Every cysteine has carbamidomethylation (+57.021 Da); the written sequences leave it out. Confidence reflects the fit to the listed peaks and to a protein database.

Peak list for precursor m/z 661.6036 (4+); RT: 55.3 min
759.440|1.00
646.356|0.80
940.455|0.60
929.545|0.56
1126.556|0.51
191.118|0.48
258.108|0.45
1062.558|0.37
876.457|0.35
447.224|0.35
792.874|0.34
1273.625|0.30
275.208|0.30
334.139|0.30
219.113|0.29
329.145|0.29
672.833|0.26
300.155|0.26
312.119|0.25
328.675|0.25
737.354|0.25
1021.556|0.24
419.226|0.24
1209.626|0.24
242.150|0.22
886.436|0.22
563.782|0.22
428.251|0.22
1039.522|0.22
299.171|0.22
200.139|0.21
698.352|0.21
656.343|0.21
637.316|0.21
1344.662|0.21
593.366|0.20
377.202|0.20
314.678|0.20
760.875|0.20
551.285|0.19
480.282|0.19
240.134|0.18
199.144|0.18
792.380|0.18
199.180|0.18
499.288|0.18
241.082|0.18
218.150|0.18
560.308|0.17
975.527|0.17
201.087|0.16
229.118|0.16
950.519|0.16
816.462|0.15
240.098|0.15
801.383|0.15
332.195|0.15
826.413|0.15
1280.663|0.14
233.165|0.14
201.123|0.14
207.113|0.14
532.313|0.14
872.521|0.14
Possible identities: {"AKLDAFLLGLQEAFSVNQFM[+15.9949]EKK": "almost certain"}
Modifications: oxidation on M20
Elemental formula: C121H191N29O35S
Monoisotopic mass: 2642.3778 Da
Organism: Aliivibrio salmonicida
Precursor neutral mass: 2642.385 Da
Assignments: 275.21 (y2 +KK), 551.29 (y4 +M[+15.9949]E), 698.35 (y5 +F), 826.41 (y6 +Q), 940.46 (y7 +N), 1039.52 (y8 +V), 1126.56 (y9 +S), 563.78 (y9++), 1273.63 (y10 +F), 637.32 (y10++), 1344.66 (y11 +A), 672.83 (y11++), 737.35 (y12++ +E), 801.38 (y13++ +Q), 886.44 (y15++ +GL), 200.14 (b2 +AK), 428.25 (b4 +LD), 499.29 (b5 +A), 646.36 (b6 +F), 759.44 (b7 +L), 872.52 (b8 +L), 929.55 (b9 +G), 876.46 (y7-CH4SO), 975.53 (y8-CH4SO), 1062.56 (y9-CH4SO), 1209.63 (y10-CH4SO), 1280.66 (y11-CH4SO), 792.38 (y13-H2O++), 792.87 (y13-NH3++), 314.68 (b6-H2O++), 191.12 (AF-CO internal), 201.09 (EA internal), 201.12 (LD-CO internal), 219.11 (AF internal), 229.12 (LD internal), 240.10 (QE-H2O internal), 242.15 (LQ internal), 258.11 (QE internal), 299.17 (GLQ internal), 300.16 (LDA internal), 329.15 (QEA internal), 332.20 (AFL internal), 334.14 (DAF internal), 447.22 (LDAF internal)
Likely interfering peptide: VVLCSPPPIADEILYVAK (3+), giving 199.14 (b2), 218.15 (y2), 480.28 (y4), 593.37 (y5), 656.34 (b6), 950.52 (y8), 1021.56 (y9)

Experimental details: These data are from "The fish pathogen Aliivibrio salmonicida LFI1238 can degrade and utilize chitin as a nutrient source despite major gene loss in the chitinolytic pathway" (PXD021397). Organism: Aliivibrio salmonicida LFI1238. Conditions of this sample: strain: LFI1238; medium: minimal medium with 1% beta-chitin as sole carbon source; time: mid-exponential phase. The enzyme used for digestion was trypsin. Fragmentation by HCD; spectra measured on Q Exactive.